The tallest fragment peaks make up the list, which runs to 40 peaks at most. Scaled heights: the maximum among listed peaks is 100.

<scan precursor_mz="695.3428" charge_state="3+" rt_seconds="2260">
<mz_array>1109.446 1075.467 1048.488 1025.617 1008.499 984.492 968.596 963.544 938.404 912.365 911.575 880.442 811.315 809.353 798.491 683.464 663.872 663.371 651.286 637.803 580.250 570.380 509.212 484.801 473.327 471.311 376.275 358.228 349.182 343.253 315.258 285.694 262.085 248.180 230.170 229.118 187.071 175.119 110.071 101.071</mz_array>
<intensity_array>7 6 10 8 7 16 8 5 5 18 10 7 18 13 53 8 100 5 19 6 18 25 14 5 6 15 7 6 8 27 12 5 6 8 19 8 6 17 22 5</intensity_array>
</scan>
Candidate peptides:
1) [+229.1629]-QIVLDIGGM[+15.9949]TC[+57.0215]AAC[+57.0215]SSR [0.99]
Modifications: a TMT 6/10/11-plex tag on the N-terminus, oxidation on M9, carbamidomethylation on C11 and carbamidomethylation on C14
Formula: C81[13C]4H147N24[15N]O29S3
Calculated mass: 2083.0063 Da
Error: +0.1 ppm
Explained intensity: 51%
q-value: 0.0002
Observed mass: 2083.007 Da
Fragment ions:
798.49: b5
570.38: b3
651.29: y6
230.17: intact tag
912.37: y8
811.32: y7
580.25: y5
175.12: y1
471.31: b2
509.21: y4
911.58: b6
229.12: LD internal
1025.62: b8
683.46: b4
349.18: y3
968.60: b7
1109.45: y11-CH4SO
358.23: b1
262.09: TC[+57.0215] internal
101.07: Q immonium

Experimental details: Sample species: Oceanidesulfovibrio marinus. Recorded for this sample: run type: fraction series; strain: CS1; material: cells. Peptides were generated by digestion with trypsin. Which instrument and fragmentation? Q Exactive Plus and HCD.